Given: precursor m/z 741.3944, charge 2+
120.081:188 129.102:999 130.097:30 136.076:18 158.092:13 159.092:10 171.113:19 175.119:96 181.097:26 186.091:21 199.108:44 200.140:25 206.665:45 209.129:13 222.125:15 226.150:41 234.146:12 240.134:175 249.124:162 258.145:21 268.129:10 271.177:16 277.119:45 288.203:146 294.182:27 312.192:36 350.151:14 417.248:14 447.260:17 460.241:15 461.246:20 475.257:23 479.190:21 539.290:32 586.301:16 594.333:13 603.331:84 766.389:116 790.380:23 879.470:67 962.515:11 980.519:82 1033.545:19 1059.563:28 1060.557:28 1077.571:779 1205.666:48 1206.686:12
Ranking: {"FEKPTIYWEIR": 0.99}
Modifications: none
Molecular formula: C72H104N16O18
Calculated mass: 1480.7715 Da
Bonds covered: 8 of 10
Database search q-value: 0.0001
Observed mass: 1480.774 Da
Order not shown by the fragments: F1-E2, T5-I6
Assigned peaks:
* 1077.571 = y8
* 120.081 = immonium F
* 240.134 = internal EK-H2O
* 249.124 = a2
* 288.203 = y2
* 766.389 = y5
* 175.119 = y1
* 603.331 = y4
* 980.519 = y7
* 879.470 = b7
* 1205.666 = y9
* 277.119 = b2
* 199.108 = internal PT
* 312.192 = internal PTI
* 539.290 = y8^2
* 1060.557 = y8-NH3
* 1059.563 = y8-H2O
* 294.182 = internal PTI-H2O
* 181.097 = internal PT-H2O
* 790.380 = internal PTIYWE
* 475.257 = internal PTIY
* 479.190 = internal YWE
* 258.145 = internal EK
* 171.113 = internal PT-CO
* 136.076 = immonium Y
* 586.301 = y4-NH3
* 271.177 = y2-NH3
* 417.248 = y3
* 350.151 = internal YW
* 158.092 = y1-NH3
* 594.333 = y9-H2O^2
* 962.515 = y7-H2O
* 159.092 = immonium W

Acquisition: Biological source: Pyrococcus furiosus. Conditions of this sample: material: His-tag affinity eluate from cell lysate; genotype: His-tagged rpoD (RNA polymerase subunit D); treatment: pulldown bait: His-tagged RNA polymerase; time: 12 hours growth; medium: half-strength SME with yeast extract, peptone, pyruvate; setting: 95 °C, anaerobic. Proteins were digested with trypsin. Note that the instrument was Q Exactive HF.